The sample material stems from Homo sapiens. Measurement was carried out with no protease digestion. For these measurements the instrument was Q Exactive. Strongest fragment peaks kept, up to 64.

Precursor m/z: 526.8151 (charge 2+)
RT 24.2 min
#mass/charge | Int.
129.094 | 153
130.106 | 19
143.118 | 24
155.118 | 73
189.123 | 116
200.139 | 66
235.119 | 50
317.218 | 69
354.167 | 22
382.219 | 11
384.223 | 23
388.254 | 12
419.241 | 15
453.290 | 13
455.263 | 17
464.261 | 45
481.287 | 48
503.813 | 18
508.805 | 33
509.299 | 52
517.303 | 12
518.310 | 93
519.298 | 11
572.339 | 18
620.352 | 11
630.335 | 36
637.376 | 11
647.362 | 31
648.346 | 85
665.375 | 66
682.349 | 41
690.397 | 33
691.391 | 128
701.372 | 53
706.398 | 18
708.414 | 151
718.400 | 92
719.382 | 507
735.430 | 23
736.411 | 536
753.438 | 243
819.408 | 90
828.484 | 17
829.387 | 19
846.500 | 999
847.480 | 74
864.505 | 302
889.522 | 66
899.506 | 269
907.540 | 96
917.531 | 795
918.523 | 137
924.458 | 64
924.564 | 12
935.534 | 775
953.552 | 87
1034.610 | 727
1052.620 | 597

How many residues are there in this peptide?
Length: 10 residues.

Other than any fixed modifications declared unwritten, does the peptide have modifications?
No modification to report.

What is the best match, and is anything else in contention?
{"QPRVPSAKAV": 0.99}

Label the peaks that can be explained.
189.123 [y2]; 200.139 [int. AK]; 317.218 [y3]; 382.219 [b3]; 384.223 [int. PSAK]; 388.254 [y4]; 453.290 [a4]; 455.263 [int. PSAKA]; 464.261 [b4-NH3]; 481.287 [b4]; 572.339 [y6]; 637.376 [a6]; 647.362 [b6-H2O]; 648.346 [b6-NH3]; 665.375 [b6]; 708.414 [a7]; 718.400 [b7-H2O]; 719.382 [b7-NH3]; 736.411 [b7]; 846.500 [b8-H2O]; 847.480 [b8-NH3]; 864.505 [b8]; 907.540 [y9-NH3]; 917.531 [b9-H2O]; 918.523 [b9-NH3]; 924.564 [y9]; 935.534 [b9]; 1052.620 [parent]

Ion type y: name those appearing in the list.
y2, y3, y4, y6 and y9.

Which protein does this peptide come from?
BCL-6 corepressor (BCOR, Q6W2J9), residues 312 to 321.